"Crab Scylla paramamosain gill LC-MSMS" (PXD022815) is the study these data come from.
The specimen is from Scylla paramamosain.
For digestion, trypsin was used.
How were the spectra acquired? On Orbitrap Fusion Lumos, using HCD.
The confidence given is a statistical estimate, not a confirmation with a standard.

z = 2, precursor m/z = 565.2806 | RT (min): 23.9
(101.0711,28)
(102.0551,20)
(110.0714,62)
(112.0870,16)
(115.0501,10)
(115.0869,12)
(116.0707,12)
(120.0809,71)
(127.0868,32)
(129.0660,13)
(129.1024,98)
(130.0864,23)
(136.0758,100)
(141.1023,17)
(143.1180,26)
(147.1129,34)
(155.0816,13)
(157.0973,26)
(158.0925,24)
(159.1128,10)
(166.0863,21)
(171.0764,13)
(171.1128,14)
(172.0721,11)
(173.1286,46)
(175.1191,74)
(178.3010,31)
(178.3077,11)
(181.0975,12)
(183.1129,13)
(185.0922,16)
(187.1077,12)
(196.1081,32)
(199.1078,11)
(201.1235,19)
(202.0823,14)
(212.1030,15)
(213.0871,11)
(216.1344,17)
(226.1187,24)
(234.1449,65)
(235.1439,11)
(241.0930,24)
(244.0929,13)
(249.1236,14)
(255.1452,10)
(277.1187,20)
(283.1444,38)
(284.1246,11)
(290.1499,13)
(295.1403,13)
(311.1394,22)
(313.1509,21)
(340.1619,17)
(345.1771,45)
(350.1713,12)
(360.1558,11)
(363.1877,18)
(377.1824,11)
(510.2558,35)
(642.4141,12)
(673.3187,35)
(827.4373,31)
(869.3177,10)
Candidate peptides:
* VGNSVYFESK (confidence 99%)
Intensity explained: 39% | Bonds covered: 6 of 9 | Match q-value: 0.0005
Interpreted peaks:
(101.0711,28) n/a
(102.0551,20) imm. E
(110.0714,62) n/a
(112.0870,16) n/a
(115.0501,10) n/a
(115.0869,12) n/a
(116.0707,12) n/a
(120.0809,71) imm. F
(127.0868,32) n/a
(129.0660,13) n/a
(129.1024,98) a2
(130.0864,23) y1-17
(136.0758,100) imm. Y
(141.1023,17) n/a
(143.1180,26) n/a
(147.1129,34) y1
(155.0816,13) n/a
(157.0973,26) b2
(158.0925,24) n/a
(159.1128,10) n/a
(166.0863,21) n/a
(171.0764,13) n/a
(171.1128,14) n/a
(172.0721,11) n/a
(173.1286,46) n/a
(175.1191,74) n/a
(178.3010,31) n/a
(178.3077,11) n/a
(181.0975,12) n/a
(183.1129,13) n/a
(185.0922,16) n/a
(187.1077,12) n/a
(196.1081,32) n/a
(199.1078,11) n/a
(201.1235,19) n/a
(202.0823,14) n/a
(212.1030,15) n/a
(213.0871,11) n/a
(216.1344,17) y2-18
(226.1187,24) n/a
(234.1449,65) y2
(235.1439,11) n/a
(241.0930,24) n/a
(244.0929,13) n/a
(249.1236,14) n/a
(255.1452,10) n/a
(277.1187,20) n/a
(283.1444,38) n/a
(284.1246,11) n/a
(290.1499,13) n/a
(295.1403,13) n/a
(311.1394,22) n/a
(313.1509,21) n/a
(340.1619,17) b4-18
(345.1771,45) y3-18
(350.1713,12) int(SVY)
(360.1558,11) n/a
(363.1877,18) y3
(377.1824,11) n/a
(510.2558,35) y4
(642.4141,12) n/a
(673.3187,35) y5
(827.4373,31) n/a
(869.3177,10) n/a